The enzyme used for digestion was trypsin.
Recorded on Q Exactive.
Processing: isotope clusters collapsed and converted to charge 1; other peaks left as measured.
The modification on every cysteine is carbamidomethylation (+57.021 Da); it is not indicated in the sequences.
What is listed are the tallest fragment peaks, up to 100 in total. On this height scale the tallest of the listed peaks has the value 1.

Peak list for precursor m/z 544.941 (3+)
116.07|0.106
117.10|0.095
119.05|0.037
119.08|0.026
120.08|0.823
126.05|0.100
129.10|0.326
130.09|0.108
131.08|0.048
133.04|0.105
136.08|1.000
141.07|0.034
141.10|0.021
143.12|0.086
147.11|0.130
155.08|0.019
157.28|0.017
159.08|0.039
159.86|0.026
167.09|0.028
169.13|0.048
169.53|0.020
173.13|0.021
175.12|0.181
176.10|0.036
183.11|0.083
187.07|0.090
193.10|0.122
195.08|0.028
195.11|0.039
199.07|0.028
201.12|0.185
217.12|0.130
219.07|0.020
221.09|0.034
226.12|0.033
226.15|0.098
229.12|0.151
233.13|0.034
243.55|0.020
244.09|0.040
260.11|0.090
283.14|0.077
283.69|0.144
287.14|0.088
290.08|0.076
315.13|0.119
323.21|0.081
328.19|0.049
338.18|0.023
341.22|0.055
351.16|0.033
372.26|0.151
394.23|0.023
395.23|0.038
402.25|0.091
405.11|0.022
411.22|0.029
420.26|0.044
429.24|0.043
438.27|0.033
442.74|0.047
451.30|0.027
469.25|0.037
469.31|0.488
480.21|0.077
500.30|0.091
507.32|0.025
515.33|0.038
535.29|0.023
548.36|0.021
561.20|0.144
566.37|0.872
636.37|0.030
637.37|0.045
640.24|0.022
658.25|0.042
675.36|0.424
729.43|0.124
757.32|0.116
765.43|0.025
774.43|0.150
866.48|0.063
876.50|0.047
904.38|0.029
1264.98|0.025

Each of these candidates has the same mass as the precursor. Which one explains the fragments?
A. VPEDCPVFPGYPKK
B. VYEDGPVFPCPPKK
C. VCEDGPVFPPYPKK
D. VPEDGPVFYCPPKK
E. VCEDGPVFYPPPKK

Selected: E, VCEDGPVFYPPPKK. Match counts for b and y ions: 2 for A, 4 for B, 9 for C, 3 for D and 12 for E.

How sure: near certain
Peak annotations:
immonium F	120.08
y1-H2O	129.10
y1-NH3	130.09
immonium C(cam)	133.04
immonium Y	136.08
y1	147.11
GP internal	155.08
PP internal	195.11
PK internal	226.15
b2	260.11
y5++	283.69
CE internal	290.08
PPK internal	323.21
y3	372.26
CED internal	405.11
PPPK internal	420.26
y4-H2O	451.30
y4	469.31
b5	561.20
y5	566.37
b6-H2O	640.24
b6	658.25
y6	729.43
b7	757.32
y7	876.50
b8	904.38